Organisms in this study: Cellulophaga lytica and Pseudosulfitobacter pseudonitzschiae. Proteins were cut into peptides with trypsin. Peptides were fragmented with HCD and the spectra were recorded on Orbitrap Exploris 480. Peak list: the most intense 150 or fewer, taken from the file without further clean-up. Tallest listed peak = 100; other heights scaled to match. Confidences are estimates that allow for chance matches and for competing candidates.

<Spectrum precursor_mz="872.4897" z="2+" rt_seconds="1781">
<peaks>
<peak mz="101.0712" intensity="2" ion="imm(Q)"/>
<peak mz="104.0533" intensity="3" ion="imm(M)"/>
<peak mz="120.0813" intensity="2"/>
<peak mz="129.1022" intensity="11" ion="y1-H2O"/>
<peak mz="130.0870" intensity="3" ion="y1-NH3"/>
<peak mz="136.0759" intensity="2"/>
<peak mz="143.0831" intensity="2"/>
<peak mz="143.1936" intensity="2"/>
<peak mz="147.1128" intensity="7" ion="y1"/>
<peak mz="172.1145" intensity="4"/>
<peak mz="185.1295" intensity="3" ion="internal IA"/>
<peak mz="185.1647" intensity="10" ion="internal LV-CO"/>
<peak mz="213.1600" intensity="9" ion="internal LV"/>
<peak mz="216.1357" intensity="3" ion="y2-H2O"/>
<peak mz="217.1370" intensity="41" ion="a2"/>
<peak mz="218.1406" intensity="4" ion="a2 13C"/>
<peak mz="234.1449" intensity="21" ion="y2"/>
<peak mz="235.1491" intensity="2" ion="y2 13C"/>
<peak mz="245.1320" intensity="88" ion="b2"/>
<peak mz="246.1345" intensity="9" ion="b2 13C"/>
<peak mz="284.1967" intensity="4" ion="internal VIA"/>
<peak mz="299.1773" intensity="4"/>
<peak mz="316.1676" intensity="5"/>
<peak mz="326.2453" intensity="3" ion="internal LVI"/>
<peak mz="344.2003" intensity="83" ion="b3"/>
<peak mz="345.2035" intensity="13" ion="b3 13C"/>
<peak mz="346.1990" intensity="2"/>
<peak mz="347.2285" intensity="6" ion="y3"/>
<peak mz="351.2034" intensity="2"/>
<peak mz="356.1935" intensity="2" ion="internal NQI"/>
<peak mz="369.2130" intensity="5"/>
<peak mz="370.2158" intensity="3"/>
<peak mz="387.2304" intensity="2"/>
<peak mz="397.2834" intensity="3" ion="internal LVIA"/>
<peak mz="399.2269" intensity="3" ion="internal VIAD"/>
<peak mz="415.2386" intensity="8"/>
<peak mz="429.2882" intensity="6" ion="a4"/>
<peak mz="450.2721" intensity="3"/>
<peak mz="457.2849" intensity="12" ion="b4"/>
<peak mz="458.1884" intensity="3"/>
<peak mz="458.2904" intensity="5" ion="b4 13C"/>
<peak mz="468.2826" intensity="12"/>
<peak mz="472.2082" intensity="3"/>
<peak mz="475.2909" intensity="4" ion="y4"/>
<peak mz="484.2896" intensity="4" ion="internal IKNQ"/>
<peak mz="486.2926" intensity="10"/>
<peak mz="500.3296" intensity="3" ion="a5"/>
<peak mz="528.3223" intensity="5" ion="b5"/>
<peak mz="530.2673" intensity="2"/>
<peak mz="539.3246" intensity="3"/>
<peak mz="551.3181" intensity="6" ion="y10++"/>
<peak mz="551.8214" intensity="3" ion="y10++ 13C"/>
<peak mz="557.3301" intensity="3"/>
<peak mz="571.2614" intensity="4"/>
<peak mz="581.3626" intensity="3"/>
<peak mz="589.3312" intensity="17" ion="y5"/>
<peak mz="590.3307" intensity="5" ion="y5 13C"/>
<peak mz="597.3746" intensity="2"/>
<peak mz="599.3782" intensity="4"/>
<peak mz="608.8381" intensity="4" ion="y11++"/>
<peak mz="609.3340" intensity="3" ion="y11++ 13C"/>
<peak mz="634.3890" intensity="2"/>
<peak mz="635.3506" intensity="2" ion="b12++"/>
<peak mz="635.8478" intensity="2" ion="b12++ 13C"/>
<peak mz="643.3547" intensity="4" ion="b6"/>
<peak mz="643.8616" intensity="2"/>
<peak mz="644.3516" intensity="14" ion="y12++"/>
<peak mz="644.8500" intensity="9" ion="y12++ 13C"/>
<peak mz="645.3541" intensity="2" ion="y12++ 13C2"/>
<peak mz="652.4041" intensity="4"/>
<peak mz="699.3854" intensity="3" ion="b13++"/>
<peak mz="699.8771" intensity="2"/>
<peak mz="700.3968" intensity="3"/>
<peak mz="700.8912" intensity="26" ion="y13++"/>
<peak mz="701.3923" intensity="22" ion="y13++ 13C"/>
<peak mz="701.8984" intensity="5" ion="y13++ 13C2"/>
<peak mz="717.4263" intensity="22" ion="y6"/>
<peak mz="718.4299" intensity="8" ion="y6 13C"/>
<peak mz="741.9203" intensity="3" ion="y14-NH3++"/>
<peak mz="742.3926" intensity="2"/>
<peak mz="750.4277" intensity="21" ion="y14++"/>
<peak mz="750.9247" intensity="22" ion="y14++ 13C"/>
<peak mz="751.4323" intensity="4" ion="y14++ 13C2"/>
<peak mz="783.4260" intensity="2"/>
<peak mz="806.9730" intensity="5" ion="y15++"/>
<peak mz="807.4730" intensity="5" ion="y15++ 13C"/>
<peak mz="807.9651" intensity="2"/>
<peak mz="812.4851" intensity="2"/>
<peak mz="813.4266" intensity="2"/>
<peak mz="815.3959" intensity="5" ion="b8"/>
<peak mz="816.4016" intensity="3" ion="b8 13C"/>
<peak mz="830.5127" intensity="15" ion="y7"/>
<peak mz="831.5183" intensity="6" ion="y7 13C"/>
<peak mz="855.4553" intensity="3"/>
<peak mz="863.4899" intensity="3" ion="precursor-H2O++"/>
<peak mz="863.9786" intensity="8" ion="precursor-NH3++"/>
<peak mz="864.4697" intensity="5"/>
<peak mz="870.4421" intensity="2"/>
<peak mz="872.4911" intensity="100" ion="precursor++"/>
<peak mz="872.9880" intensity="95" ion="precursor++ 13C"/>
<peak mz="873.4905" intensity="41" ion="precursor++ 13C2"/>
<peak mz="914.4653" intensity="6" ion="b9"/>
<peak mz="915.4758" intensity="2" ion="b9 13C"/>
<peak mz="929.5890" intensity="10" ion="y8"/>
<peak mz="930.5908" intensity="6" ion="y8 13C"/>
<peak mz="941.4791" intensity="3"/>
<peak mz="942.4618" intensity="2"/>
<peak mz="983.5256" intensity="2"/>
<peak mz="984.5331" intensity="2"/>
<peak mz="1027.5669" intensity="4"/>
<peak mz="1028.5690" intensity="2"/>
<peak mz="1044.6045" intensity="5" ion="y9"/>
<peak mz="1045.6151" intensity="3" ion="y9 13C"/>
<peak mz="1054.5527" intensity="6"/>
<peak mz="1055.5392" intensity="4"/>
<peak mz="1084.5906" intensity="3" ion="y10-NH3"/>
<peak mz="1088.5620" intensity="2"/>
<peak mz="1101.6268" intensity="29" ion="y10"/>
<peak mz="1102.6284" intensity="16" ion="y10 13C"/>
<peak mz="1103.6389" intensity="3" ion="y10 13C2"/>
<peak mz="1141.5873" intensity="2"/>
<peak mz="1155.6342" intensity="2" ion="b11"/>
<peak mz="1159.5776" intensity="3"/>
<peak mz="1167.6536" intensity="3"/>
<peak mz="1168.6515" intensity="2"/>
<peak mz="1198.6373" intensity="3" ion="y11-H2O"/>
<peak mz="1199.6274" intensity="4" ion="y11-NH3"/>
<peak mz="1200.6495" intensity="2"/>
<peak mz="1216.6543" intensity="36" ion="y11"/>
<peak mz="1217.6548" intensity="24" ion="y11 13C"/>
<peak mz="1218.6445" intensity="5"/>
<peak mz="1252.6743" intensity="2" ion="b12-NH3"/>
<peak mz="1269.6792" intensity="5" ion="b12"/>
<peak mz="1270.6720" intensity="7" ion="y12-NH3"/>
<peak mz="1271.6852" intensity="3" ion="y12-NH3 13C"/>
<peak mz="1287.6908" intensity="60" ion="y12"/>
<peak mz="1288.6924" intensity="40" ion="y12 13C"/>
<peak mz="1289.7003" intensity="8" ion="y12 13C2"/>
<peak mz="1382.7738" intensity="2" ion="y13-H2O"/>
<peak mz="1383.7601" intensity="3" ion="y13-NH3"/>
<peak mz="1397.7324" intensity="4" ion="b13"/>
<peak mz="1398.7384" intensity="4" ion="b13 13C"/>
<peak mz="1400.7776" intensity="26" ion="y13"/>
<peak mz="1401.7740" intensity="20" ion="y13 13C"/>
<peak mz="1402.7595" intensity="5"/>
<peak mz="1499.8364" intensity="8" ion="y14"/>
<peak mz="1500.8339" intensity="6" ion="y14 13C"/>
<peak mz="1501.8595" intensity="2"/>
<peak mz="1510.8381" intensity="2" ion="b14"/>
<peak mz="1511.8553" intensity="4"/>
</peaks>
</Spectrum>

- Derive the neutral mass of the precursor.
  1742.965 Da, i.e. (m/z − 1.00728) × 2.

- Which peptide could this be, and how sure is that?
  MLVIADGDVIKNQISK - 99%

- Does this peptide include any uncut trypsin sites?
  missed=1; after K11.